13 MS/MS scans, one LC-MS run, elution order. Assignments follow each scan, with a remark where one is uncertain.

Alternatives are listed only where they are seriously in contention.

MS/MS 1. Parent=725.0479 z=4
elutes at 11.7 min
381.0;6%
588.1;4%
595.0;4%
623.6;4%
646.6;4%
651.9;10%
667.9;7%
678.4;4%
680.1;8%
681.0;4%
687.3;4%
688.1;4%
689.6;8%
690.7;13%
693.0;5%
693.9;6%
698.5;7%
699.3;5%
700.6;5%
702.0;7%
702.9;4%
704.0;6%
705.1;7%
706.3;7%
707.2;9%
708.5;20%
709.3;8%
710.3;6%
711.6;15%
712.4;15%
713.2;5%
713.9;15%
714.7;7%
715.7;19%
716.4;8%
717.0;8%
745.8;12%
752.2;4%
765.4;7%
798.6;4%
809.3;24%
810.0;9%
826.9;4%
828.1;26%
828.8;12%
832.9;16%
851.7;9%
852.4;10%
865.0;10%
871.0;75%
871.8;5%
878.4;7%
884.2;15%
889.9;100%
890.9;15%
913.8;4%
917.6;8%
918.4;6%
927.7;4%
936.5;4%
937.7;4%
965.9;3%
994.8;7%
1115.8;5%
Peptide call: TENAGDQH(+57.02)GGGGGGGSGAAGGGGGENYDDPHK
Estimated probability: 0.20
Close rivals: TENAGDQHGGGGGGGSGAAGGGGGENYDDPH(+57.02)K, 0.15; TENAGDQHGGGGGGGSGAAGGGGGENYDD(+57.02)PHK, 0.10; TENAGDQHGGGGGGGSGAAGGGGGENYD(+57.02)DPHK, 0.10
These differ only in where the modification sits.
Matched peaks (first sequence): 651.9 is y13++; 965.9 is y23++; 809.3 is y27+++; 828.1 is y28+++ +G; 889.9 is y30+++ +NA; 716.4 is b7; 826.9 is b20++; 884.2 is b22++ +GG; 851.7 is y19++ or y29+++

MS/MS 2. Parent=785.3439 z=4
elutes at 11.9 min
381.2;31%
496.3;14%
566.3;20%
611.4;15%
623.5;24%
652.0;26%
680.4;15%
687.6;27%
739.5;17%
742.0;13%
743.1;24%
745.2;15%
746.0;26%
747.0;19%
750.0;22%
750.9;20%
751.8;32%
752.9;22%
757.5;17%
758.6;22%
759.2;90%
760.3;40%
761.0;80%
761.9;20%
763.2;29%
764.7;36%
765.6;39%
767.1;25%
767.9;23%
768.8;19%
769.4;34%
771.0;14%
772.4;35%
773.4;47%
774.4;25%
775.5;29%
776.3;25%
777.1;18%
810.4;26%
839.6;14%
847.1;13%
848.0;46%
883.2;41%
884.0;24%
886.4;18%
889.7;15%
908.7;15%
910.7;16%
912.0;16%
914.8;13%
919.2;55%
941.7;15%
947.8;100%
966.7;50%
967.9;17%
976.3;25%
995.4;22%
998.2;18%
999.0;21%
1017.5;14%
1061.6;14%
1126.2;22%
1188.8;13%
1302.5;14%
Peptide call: (+57.02)-LKTENAGDQHGGGGGGGSGAAGGGGGENYDDPHK
Estimated probability: 0.65
Close rivals: none
Matched peaks: 381.2 is y3 +PHK; 496.3 is y4 +D; 611.4 is y5 +D; 1017.5 is y8 +ENY; 623.5 is y12++; 1302.5 is y13 +G; 652.0 is y13++; 687.6 is y14++ +A; 886.4 is b8; 848.0 is b19++; 883.2 is b20++ +A; 919.2 is b21++ +A; 976.3 is b23++ +GG; 1061.6 is b26++ +GGG; 1126.2 is b27++ +E; 810.4 is b18-H2O++; 751.8 is y26+++ or y16++; 947.8 is b22++ or y32+++

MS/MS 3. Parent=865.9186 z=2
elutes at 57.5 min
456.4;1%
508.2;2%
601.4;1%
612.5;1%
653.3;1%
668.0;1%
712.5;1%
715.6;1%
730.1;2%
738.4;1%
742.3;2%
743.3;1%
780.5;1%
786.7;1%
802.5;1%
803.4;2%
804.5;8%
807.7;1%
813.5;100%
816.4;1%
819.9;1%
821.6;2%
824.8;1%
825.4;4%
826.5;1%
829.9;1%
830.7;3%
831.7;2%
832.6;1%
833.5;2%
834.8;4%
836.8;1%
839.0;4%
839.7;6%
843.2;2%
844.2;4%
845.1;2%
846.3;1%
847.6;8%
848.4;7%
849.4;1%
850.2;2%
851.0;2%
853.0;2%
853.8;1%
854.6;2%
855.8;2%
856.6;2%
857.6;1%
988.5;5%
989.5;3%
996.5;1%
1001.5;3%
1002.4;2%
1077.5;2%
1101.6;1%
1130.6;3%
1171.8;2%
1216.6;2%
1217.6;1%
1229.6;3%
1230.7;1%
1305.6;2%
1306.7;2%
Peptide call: not identified

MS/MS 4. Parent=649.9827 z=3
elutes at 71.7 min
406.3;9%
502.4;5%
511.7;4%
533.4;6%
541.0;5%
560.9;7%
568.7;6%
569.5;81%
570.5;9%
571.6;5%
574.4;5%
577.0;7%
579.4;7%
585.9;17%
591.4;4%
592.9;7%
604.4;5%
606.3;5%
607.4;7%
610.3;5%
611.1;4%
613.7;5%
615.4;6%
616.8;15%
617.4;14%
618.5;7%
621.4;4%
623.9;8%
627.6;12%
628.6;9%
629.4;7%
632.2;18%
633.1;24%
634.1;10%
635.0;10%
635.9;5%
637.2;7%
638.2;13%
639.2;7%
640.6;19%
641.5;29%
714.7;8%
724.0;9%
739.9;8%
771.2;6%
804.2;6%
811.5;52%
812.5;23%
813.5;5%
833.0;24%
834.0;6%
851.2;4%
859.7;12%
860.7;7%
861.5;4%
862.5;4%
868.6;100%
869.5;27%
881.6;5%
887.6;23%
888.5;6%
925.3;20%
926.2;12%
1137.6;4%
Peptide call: VLAGETLSVNDPPDVLDR, carrying a calcium ion in place of two protons (+37.947 Da) at an undetermined site
Estimated probability: 0.90
Close rivals: none
Matched peaks: 502.4 is y4; 617.4 is y5 +D; 811.5 is y7 +PP; 406.3 is y7++; 633.1 is y11++; 739.9 is y13++ +TL; 833.0 is y15++ +GE; 868.6 is y16++ +A; 925.3 is y17++ +L; 1137.6 is b11; 569.5 is b11++; 724.0 is b14++ +PPD; 887.6 is b17++ +VLD; 623.9 is y11-H2O++; 618.5 is y5 isotope; 812.5 is y7 isotope

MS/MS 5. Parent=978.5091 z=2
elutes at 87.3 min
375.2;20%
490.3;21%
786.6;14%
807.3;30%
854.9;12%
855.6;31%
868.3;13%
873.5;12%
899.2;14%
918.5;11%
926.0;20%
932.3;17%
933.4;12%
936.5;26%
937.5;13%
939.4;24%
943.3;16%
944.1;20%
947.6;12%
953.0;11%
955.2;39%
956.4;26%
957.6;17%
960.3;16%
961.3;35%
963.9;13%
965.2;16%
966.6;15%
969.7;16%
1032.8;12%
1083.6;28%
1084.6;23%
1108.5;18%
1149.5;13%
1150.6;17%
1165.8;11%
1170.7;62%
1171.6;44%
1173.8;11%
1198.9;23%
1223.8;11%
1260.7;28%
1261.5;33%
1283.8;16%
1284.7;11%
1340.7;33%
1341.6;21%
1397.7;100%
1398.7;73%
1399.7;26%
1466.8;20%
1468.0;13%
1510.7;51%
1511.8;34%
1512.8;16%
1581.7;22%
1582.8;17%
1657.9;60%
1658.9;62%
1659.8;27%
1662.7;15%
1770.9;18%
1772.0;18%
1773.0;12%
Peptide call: (+57.02)-KLFIGGLSFETTDDSLR
Estimated probability: 0.85
Close rivals: none
Matched peaks: 375.2 is y3 +SLR; 490.3 is y4 +D; 807.3 is y7 +TTD; 936.5 is y8 +E; 1083.6 is y9 +F; 1170.7 is y10 +S; 1283.8 is y11 +L; 1340.7 is y12 +G; 1397.7 is y13 +G; 1510.7 is y14 +I; 1657.9 is y15 +F; 1770.9 is y16 +L; 786.6 is b7; 873.5 is b8 +S; 1149.5 is b10 +FE; 1466.8 is b13 +TTD; 1581.7 is b14 +D; 918.5 is y8-H2O; 855.6 is b8-H2O; 969.7 is precursor-H2O++; 937.5 is y8 isotope; 1084.6 is y9 isotope; 1171.6 is y10 isotope; 1284.7 is y11 isotope; 1341.6 is y12 isotope; 1398.7 is y13 isotope; 1511.8 is y14 isotope; 1582.8 is b14 isotope; 1658.9 is y15 isotope; 1772.0 is y16 isotope

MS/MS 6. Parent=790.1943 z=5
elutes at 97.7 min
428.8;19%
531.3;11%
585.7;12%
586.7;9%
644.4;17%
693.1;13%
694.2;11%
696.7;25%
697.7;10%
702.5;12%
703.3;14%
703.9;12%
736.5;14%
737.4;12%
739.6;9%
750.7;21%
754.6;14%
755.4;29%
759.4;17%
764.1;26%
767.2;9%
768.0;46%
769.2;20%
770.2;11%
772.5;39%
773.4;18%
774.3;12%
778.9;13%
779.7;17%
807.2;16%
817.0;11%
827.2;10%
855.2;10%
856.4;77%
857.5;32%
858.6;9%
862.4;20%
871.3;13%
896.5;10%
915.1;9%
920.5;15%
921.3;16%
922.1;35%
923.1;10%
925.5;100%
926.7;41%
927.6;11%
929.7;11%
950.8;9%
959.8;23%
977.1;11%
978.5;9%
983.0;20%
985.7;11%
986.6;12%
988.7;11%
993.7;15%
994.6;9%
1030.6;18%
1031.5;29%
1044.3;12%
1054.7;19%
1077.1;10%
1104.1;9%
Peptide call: no confident match

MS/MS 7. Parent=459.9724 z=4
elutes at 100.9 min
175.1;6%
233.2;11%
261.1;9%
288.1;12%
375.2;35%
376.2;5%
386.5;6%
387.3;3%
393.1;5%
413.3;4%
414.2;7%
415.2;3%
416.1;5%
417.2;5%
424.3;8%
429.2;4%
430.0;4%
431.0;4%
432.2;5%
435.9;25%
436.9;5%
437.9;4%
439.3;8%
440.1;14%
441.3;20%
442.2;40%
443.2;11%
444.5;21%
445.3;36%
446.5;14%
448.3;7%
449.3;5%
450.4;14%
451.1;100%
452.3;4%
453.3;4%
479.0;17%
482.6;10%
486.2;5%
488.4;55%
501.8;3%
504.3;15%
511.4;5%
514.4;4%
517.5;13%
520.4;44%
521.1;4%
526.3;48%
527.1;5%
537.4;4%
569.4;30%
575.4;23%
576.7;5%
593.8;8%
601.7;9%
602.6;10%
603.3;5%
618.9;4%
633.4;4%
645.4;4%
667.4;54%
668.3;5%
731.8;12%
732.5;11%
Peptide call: LFIGGLSFETTEESLR with a calcium ion in place of two protons (+37.947 Da); the site is not settled
Estimated probability: 0.90
Close rivals: none
Matched peaks: 175.1 is y1 +R; 288.1 is y2 +L; 375.2 is y3 +S; 504.3 is y4 +E; 501.8 is y8++; 575.4 is y9++ +F; 618.9 is y10++ +S; 732.5 is y13++ +GGL; 261.1 is b2 +LF; 488.4 is b5 +IGG; 667.4 is b12++; 731.8 is b13++ +E; 413.3 is b4-H2O; 233.2 is a2; 376.2 is y3 isotope

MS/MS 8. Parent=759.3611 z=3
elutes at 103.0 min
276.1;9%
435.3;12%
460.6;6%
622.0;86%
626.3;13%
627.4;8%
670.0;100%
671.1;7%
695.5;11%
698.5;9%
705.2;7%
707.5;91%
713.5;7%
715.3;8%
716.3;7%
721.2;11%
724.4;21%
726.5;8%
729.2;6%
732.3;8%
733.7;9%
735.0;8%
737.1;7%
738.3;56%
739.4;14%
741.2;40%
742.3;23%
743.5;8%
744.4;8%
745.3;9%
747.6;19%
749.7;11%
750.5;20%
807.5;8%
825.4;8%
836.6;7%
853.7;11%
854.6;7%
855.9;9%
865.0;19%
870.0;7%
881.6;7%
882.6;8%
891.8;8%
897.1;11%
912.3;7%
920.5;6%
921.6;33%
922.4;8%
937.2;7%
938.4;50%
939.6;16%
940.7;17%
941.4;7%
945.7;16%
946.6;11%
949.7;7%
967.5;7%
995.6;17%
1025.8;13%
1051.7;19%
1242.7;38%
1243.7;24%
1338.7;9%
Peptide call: unassigned

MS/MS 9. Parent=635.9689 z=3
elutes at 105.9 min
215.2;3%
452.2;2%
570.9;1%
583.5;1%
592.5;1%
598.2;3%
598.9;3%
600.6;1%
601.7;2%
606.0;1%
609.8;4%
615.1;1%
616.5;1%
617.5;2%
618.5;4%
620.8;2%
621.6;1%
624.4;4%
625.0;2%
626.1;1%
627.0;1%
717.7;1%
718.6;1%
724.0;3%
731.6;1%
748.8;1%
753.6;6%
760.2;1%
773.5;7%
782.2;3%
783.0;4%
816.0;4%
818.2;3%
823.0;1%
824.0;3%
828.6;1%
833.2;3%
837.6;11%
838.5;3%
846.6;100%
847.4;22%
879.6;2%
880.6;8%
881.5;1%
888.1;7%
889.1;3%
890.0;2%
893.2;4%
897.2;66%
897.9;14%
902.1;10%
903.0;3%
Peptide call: ITGEAFVQFASQELAEK plus a calcium ion in place of two protons (+37.947 Da), site not determined
Estimated probability: 0.90
Close rivals: none
Matched peaks: 753.6 is y13++; 818.2 is y14++ +E; 846.6 is y15++ +G; 897.2 is y16++ +T; 215.2 is b2 +IT; 724.0 is b13++; 816.0 is b15++ +LA; 880.6 is b16++ +E; 837.6 is y15-H2O++

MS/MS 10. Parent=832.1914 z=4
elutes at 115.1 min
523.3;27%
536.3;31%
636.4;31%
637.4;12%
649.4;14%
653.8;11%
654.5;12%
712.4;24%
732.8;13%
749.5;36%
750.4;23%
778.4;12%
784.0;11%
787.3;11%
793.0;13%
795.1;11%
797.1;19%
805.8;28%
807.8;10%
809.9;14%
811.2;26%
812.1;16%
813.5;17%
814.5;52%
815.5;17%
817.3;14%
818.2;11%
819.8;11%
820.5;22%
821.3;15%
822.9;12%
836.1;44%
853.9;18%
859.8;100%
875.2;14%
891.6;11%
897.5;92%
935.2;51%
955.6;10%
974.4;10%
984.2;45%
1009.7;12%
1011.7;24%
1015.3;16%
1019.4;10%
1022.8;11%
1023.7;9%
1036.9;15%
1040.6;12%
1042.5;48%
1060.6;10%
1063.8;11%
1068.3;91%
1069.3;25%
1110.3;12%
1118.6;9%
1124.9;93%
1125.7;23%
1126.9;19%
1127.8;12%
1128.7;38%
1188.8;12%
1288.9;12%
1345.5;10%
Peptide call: (+57.02)-SIVNYKPKIDQLEGDHQLIQEALIFDNK
Estimated probability: 0.25
Close rivals: SIVNYKPKIDQLEGDH(+57.02)QLIQEALIFDNK, 0.15; SIVNYKPKID(+57.02)QLEGDHQLIQEALIFDNK, 0.05
These differ only in where the modification sits.
Matched peaks (first sequence): 523.3 is y4; 636.4 is y5 +I; 749.5 is y6 +L; 820.5 is y7 +A; 1068.3 is b18++; 1124.9 is b19++ +I; 836.1 is b21+++ +QE; 859.8 is b22+++ +A; 897.5 is b23+++ +L; 984.2 is b25+++ +IF; 935.2 is b24+++ or y16++; 637.4 is y5 isotope

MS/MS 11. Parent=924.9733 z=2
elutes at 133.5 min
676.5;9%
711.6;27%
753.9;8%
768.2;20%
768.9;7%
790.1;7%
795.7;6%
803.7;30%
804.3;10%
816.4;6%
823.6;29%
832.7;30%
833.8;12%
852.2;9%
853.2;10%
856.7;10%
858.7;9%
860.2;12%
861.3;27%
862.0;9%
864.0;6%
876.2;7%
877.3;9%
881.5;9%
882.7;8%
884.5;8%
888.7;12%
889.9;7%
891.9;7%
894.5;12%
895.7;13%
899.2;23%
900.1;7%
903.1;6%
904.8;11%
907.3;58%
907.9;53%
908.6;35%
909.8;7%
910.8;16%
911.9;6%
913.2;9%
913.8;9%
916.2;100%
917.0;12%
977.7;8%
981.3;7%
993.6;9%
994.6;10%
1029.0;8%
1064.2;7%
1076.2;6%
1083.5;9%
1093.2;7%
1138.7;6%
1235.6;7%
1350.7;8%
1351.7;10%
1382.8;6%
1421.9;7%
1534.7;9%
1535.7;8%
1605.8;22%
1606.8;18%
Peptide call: NAPAIIFIDELDAIAPK, carrying a calcium ion in place of two protons (+37.947 Da) at an undetermined site
Estimated probability: 0.90
Close rivals: none
Matched peaks: 894.5 is y8; 1382.8 is y12; 832.7 is y15++ +PAI; 1235.6 is b11; 1350.7 is b12 +D; 1421.9 is b13 +A; 1534.7 is b14 +I; 1605.8 is b15 +A; 877.3 is y8-NH3; 823.6 is b8-NH3 or y15-H2O++; 916.2 is precursor-H2O++; 1535.7 is b14 isotope; 1606.8 is b15 isotope

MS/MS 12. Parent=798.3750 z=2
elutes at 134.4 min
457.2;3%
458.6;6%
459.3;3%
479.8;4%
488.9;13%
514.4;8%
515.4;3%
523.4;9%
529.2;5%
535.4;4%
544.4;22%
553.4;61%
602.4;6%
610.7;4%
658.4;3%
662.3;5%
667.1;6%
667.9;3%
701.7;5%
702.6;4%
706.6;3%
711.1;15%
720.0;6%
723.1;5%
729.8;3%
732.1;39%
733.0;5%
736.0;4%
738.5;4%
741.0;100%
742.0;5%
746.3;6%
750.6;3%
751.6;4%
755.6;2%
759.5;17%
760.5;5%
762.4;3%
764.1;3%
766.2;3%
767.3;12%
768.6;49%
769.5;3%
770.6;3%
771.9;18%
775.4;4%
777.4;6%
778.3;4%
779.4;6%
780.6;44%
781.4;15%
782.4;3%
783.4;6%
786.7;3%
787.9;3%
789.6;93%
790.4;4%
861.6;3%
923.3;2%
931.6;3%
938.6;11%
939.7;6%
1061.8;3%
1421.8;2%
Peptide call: DFLDEYIFLAVGR and a calcium ion in place of two protons (+37.947 Da), position not fixed by the fragments
Estimated probability: 0.90
Close rivals: none
Matched peaks: 662.3 is y6; 775.4 is y7 +I; 938.6 is y8 +Y; 741.0 is y12++; 529.2 is b4; 1421.8 is b12; 732.1 is y12-H2O++; 789.6 is precursor-H2O++; 939.7 is y8 isotope

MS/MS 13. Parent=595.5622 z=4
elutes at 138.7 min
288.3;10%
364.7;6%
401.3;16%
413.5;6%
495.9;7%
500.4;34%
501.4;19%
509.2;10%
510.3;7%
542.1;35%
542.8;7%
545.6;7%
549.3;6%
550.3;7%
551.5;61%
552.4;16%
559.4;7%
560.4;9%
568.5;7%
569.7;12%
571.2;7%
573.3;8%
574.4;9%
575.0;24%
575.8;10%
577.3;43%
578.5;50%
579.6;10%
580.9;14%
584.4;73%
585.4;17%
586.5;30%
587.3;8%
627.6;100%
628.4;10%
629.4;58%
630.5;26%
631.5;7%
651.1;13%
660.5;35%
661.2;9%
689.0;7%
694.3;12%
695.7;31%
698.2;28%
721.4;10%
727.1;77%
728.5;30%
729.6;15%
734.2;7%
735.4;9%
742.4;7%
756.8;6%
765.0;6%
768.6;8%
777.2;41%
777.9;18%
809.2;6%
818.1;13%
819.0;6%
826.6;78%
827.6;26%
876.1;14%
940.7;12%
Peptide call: SNVKPNSGELDPLYVVEVLLR with a calcium ion in place of two protons (+37.947 Da) (unlocalised)
Estimated probability: 0.90
Close rivals: none
Matched peaks: 288.3 is y2 +LR; 500.4 is y4 +VL; 629.4 is y5 +E; 728.5 is y6 +V; 495.9 is y8++ +YV; 734.2 is y12++; 727.1 is y19+++; 695.7 is b13++; 777.2 is b14++ +Y; 826.6 is b15++ +V; 876.1 is b16++ +V; 940.7 is b17++ +E; 401.3 is y3 or a4; 630.5 is y5 isotope; 729.6 is y6 isotope

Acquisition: Organism: Rattus norvegicus. The sample: strain: A10 (ATCC CRL-1476); material: aortic vascular smooth muscle cells; medium: high glucose DMEM with 10% fetal bovine serum; treatment: anti-beta-catenin antibody pull-down; extract: immunoprecipitate eluate. Proteolysis was carried out with trypsin. The spectra come from LTQ Orbitrap Elite, and fragmentation was by CID. MS2 resolution: low (0.5 m/z tolerance).